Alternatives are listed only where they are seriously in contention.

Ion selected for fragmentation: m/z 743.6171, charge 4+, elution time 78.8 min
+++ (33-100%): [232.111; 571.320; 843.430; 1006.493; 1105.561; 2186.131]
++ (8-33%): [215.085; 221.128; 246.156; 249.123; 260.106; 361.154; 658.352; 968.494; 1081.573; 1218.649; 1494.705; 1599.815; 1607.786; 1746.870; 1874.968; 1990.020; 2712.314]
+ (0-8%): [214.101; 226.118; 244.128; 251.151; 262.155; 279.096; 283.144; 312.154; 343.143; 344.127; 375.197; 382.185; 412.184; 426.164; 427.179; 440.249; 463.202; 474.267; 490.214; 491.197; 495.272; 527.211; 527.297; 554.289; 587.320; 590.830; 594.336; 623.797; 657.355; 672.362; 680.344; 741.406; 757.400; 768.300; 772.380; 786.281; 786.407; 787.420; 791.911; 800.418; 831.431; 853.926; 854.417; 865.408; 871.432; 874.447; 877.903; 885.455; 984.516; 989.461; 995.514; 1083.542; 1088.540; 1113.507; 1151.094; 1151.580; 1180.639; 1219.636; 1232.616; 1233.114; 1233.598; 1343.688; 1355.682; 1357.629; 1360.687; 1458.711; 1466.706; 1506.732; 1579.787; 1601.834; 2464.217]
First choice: C(cam)VTFYDPVDKFPFHLVYGQSPVEAR
Assignment confidence: firm, 99%
PTMs: carbamidomethylation on C1; Bond coverage: 20 of 24; Protein match: VOC domain-containing protein (SMACR_03010, A0A8S8ZFN0); Position in protein: 113-137; Protein's organism: Sordaria macrospora; Precursor neutral mass: 2970.439 Da; Order not fixed by the main ion series: C1-V2, P7-V8, P12-F13, A24-R25
Interpreted peaks: a_2 (232.11), y_9 (1006.49), y_19 (2186.13), y_10 (1105.56), y_8 (843.43), y_5 (571.32), internal TF-CO (221.13), b_2 (260.11), y_6 (658.35), y_14 (1599.82), internal TF (249.12), y_17 (1990.02), y_11 (1218.65), y_2 (246.16), b_3 (361.15), y_15 (1746.87), y_16 (1874.97), y_23 (2712.31), y_12 (1355.68), b_3-H2O (343.14), internal TFYD (527.21), internal DPV (312.15), y_14++ (800.42), internal PVDKF (587.32), y_7 (786.41), y_9-NH3 (989.46), internal PVDK (440.25), y_21 (2464.22), b_4-H2O (490.21), y_3 (375.20), y_20++ (1151.09), y_4 (474.27), internal FYD (426.16), b_6-H2O (768.30), internal DK (244.13), internal PFH (382.19), internal PFHLV (594.34), internal DPVD (427.18), y_17++ (995.51), internal PFHLVY (757.40), internal PFHL (495.27), internal HL (251.15), y_10-NH3 (1088.54), internal TFY (412.18), internal YD (279.10), y_21++ (1232.62), y_14-NH3++ (791.91), y_5-NH3 (554.29)

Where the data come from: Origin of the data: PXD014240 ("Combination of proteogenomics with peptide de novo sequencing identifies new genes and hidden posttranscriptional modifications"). The biological material was derived from Sordaria macrospora. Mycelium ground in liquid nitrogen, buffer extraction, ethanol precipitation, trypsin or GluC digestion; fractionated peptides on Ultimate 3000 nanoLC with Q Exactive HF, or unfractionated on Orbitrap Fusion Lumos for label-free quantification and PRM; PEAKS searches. The sample: strain: R19027 (wild type); genotype: wild type; genome: PRJNA391581; material: mycelium; time: 7 days; medium: BMM liquid medium; method: trypsin digestion, pH 8. Cleavage enzyme: trypsin.